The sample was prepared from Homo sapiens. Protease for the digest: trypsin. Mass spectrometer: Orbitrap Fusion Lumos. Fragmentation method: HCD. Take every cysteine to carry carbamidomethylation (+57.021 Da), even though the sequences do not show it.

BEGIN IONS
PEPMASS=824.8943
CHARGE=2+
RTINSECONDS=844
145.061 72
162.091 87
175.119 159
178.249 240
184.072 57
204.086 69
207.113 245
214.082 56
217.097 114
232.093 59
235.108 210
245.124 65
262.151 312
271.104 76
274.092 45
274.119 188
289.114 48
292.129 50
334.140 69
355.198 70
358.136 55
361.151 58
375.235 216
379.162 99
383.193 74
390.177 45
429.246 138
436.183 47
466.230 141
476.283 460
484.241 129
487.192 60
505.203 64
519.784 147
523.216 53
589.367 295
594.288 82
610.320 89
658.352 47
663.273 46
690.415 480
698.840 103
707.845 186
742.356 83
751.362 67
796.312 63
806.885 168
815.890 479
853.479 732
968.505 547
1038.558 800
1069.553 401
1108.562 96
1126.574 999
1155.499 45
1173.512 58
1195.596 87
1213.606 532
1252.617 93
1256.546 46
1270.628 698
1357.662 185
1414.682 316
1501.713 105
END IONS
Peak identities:
y8 968.505
y10 1126.574
y12 1270.628
y13 1357.662
y14 1414.682
y14^2+ 707.845
y15 1501.713
y15^2+ 751.362
b2 235.108
b3 292.129
b4 379.162
b6 523.216
y10-18 1108.562
y12-18 1252.617
y14-18^2+ 698.840
y15-18^2+ 742.356
b2-18 217.097
b3-18 274.119
b4-18 361.151
b6-18 505.203
b8-18 663.273
a2 207.113
precursor-18^2+ 815.890
int. SG 145.061
int. SGS-18 214.082
int. SGS 232.093
int. GSSG 289.114
Top hit: FSGSSGSAERYLTISS, probability 35%; or FSGSSSGAERYLTISS, probability 35%
Two adjacent residues could be the other way round.